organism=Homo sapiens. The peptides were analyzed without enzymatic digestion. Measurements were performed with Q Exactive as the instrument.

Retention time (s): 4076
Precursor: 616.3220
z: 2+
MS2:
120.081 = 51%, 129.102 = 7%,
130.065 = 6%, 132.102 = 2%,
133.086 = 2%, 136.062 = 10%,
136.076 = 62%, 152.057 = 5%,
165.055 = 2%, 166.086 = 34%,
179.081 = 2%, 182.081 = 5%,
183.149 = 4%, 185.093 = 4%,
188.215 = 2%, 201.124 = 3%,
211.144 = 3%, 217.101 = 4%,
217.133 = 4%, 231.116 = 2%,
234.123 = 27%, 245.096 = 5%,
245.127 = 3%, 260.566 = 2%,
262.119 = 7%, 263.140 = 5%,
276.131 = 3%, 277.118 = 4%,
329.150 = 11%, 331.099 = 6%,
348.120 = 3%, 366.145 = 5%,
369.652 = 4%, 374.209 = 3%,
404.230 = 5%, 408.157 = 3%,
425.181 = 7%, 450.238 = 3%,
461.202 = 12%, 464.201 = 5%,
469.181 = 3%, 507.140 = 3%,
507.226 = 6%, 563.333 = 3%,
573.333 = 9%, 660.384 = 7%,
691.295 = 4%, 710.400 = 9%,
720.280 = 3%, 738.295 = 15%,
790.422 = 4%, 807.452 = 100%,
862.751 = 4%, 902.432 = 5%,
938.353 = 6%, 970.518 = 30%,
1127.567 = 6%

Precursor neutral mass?
1230.629 Da, the result of (m/z minus 1.00728) times 2.

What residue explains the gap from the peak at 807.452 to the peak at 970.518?
The difference is 163.066, which corresponds to tyrosine (Y), residue mass 163.063.

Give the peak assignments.
mz,ion
166.086,y1 +F
563.333,y4 +LQR
710.400,y5 +F
807.452,y6 +P
404.230,y6 2+
970.518,y7 +Y
262.119,b2 +NF
425.181,b3 +Y
790.422,y6-NH3
245.096,b2-NH3
408.157,b3-NH3
234.123,a2
217.133,int PF-CO
245.127,int PF
120.081,immonium F
136.076,immonium Y

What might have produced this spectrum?
NFYPFLQRF (prob. 0.98)

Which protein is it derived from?
Protein SDA1 homolog (SDAD1, Q9NVU7), residues 334 to 342.

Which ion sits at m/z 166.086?
Peak m/z 166.086 -> y1: the last residue (F), charge 1+.